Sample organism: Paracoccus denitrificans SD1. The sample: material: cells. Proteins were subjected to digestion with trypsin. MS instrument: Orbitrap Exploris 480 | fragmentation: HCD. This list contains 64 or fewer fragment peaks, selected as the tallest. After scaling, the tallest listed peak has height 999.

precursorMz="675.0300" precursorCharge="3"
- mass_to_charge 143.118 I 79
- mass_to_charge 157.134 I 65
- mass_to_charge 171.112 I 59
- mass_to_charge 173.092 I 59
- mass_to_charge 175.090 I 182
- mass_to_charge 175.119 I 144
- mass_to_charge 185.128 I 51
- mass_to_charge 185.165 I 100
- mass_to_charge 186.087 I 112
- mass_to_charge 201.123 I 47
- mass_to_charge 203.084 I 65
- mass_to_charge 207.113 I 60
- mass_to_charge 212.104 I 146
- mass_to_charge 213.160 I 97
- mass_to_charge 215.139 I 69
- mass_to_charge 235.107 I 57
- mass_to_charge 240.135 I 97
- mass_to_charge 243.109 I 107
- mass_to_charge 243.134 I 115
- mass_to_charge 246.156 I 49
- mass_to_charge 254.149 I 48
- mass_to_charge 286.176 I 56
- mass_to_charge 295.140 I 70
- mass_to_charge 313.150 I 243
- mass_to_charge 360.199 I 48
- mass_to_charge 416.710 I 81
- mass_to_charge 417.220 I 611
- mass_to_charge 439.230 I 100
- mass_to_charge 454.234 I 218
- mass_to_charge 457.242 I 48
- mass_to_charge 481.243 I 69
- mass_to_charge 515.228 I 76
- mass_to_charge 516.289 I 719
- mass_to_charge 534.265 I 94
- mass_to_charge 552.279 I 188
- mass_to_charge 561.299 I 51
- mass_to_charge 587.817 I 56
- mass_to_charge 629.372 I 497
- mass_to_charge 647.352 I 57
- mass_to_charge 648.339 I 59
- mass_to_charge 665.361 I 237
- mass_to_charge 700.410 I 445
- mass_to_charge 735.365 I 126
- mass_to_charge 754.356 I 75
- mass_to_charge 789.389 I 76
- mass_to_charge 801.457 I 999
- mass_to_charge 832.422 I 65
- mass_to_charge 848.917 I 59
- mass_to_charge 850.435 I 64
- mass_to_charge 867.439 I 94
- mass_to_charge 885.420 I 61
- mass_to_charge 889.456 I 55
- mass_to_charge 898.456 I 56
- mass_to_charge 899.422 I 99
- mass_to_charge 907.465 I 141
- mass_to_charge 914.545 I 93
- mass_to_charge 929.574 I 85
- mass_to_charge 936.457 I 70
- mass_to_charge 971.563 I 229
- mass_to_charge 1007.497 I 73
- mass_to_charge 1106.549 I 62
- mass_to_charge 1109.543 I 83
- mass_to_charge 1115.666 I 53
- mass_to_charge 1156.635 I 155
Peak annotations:
int. IG-CO: 143.118
int. AI-CO: 157.134
int. IG: 171.112
int. TA: 173.092
a2: 175.090
y1: 175.119
int. AI: 185.128
int. IV-CO: 185.165
int. GQ: 186.087
b2: 203.084
int. PN: 212.104
int. IV: 213.160
int. IT: 215.139
int. PAA: 240.135
int. GQG: 243.109
y2: 246.156
int. ITA: 286.176
int. PNT-H2O: 295.140
int. PNT: 313.150
y3: 360.199
y4: 417.220
int. PNTPA: 481.243
b5: 515.228
y5: 516.289
int. PNTPAA: 552.279
y6: 629.372
y7: 700.410
b8: 754.356
y8: 801.457
b9: 867.439
y9: 914.545
y10: 971.563
b12: 1109.543
y12: 1156.635
Assignment: AMPNTPAAIGQGITAIVGNAR [99%]
PTMs: none | Calculated mass: 2022.0680 Da | Error: +0.1 ppm | Intensity explained: 72% | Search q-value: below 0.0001 | Taxon: Paracoccus denitrificans | Precursor neutral mass: 2022.068 Da | Stretches of unproven order: A1-M2, P3-T5, P6-A8, G10-Q11